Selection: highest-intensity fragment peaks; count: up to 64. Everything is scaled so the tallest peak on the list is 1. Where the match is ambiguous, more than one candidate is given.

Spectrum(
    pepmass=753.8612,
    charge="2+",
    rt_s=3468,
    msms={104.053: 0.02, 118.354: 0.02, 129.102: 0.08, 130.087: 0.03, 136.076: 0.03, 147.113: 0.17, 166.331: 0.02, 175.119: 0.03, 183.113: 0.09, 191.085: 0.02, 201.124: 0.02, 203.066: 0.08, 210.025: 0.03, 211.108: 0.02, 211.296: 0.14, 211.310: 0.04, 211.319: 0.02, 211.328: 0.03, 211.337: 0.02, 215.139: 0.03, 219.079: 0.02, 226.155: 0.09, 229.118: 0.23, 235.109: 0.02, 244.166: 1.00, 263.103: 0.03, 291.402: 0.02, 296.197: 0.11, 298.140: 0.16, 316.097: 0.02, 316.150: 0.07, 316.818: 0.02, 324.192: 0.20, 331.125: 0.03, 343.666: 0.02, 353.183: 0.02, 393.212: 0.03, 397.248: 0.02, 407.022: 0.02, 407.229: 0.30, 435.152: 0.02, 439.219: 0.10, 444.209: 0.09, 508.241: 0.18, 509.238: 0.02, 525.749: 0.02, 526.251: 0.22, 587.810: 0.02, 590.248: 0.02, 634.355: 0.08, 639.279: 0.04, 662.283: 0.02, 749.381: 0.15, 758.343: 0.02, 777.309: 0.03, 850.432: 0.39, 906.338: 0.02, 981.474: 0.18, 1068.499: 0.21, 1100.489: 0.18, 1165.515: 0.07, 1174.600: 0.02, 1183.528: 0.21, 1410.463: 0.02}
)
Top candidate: [Gln->pyro-Glu]-QVIDSMTDNLYPK
Assignment confidence: very high
Alternative assignments: -
Formula: C66H103N15O23S
Monoisotopic mass: 1505.7072 Da
Mass error: +0.4 ppm
Matched intensity: 87%
Bond coverage: 10 of 12
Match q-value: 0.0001
Neutral mass: 1505.708 Da
Order not fixed by the main ion series: Q1-V2, N9-L10
Annotation: 104.05 is imm(M); 129.10 is y1-H2O; 130.09 is y1-NH3; 136.08 is imm(Y); 147.11 is y1; 183.11 is a2; 191.09 is int(SM-CO); 201.12 is int(ID-CO); 203.07 is int(DS); 211.11 is b2; 219.08 is int(SM); 226.16 is y2-H2O; 229.12 is int(ID); 244.17 is y2; 296.20 is a3; 298.14 is int(IDS-H2O); 316.15 is int(IDS); 324.19 is b3; 331.13 is int(TDN); 407.23 is y3; 435.15 is int(DSMT); 439.22 is b4; 444.21 is int(TDNL); 508.24 is b5-H2O; 525.75 is y9-H2O++; 526.25 is b5; 634.36 is y5; 639.28 is b6-H2O; 749.38 is y6; 758.34 is b7; 850.43 is y7; 981.47 is y8; 1068.50 is y9; 1100.49 is b10; 1165.52 is y10-H2O; 1183.53 is y10

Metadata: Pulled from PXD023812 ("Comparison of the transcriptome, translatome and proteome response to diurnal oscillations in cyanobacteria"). organism=Synechocystis sp. PCC 6803 substr. GT-I. Conditions of this sample: strain: PCC 6803 substrain GT-I; material: cells; medium: BG-11; setting: turbidostat photobioreactor, artificial day-night light regime, 7% CO2. The digestion used trypsin. Instrument: Q Exactive HF, HCD.